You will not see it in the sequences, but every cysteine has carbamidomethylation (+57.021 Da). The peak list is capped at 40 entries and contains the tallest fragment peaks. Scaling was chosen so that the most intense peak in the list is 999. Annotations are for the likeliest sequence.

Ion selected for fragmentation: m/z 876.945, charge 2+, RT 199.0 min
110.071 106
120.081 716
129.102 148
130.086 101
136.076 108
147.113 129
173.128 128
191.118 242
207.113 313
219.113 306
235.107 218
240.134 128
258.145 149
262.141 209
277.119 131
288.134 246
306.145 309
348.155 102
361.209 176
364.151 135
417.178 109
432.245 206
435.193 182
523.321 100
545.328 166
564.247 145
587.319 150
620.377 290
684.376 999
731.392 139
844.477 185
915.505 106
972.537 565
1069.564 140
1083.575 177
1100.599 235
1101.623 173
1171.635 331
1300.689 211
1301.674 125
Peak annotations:
mz,ion
120.081,immonium F
129.102,y1-18
130.086,y1-17
147.113,y1
191.118,a2
207.113,internal-SF-28
219.113,b2
235.107,internal-SF
262.141,y2
277.119,internal-FE
288.134,b3-18
306.145,b3
348.155,internal-FEA
361.209,y3
364.151,internal-SFE
432.245,y4
545.328,y5
564.247,b5-18
731.392,y7
844.477,y8
915.505,y9
972.537,y10
1083.575,y11-17
1100.599,y11
1171.635,y12
1300.689,y13
Top candidate: FASFEAQGALAN[Deamidated]IAVDK
ID confidence: 99%
Elemental formula: C79H121N19O26
Calculated monoisotopic mass: 1751.8730 Da
Intensity explained: 67%
Protein match: HLA class II histocompatibility antigen, DR alpha chain (HLA-DRA, P01903)
Species: Homo sapiens
Observed mass: 1751.875 Da
Order taken from the database: F1-A2, A11-N12

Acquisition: Taxon: Homo sapiens. Recorded for this sample: material: formalin-fixed paraffin-embedded tumor tissue; clinical group: diffuse large B-cell lymphoma; mixed: patient tumor and super-SILAC cell line standard; extract: tryptic peptides, strong anion exchange fractionation. Digestion enzyme: trypsin. Fragmentation technique: HCD.